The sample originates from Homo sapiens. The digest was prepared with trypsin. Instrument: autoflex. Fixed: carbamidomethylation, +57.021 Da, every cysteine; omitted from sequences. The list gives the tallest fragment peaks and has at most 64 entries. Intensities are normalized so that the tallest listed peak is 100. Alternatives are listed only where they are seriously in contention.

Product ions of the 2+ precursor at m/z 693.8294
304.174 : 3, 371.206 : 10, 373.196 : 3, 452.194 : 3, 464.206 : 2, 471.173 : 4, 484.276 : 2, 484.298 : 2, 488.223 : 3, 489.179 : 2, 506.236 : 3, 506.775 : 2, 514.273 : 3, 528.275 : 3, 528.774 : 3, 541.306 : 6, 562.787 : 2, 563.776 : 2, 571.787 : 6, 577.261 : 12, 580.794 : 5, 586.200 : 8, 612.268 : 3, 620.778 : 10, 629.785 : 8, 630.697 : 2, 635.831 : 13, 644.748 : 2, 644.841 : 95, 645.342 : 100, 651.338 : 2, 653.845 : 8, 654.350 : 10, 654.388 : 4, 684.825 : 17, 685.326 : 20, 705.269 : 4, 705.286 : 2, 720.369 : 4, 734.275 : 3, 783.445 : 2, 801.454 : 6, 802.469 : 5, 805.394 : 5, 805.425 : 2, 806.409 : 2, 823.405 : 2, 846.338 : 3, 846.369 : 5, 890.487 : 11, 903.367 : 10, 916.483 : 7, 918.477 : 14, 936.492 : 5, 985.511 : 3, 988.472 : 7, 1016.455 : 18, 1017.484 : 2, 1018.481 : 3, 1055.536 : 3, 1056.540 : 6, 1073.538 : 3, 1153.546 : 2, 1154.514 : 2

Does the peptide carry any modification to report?
Yep: phosphorylation on S3.

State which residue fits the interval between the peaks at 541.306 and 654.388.
They sit 113.082 apart, and that matches leucine or isoleucine (L/I) (residue mass 113.084).

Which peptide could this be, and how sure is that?
1. RFS[Phospho]DFLGLHSK [0.99]

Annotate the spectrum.
precursor-H3PO4^2 M+1	645.342
precursor-H3PO4^2	644.841
precursor-NH3^2	685.326
b8	1016.455
precursor-H2O^2	684.825
b8-H3PO4	918.477
b9^2	577.261
b7	903.367
y3	371.206
b10^2	620.778
b4	586.200
y8	916.483
y5	541.306
y7	801.454
b10-H3PO4^2	571.787
b7-H3PO4	805.394
y6	654.388
b3	471.173
b2	304.174
b7^2	452.194
b10-NH3^2	612.268
b9-H3PO4	1055.536
b4-H3PO4	488.223
b3-H3PO4	373.196
y9-H3PO4	985.511
b9-H3PO4^2 M+1	528.774
b9-H3PO4^2	528.275
y7-H2O	783.445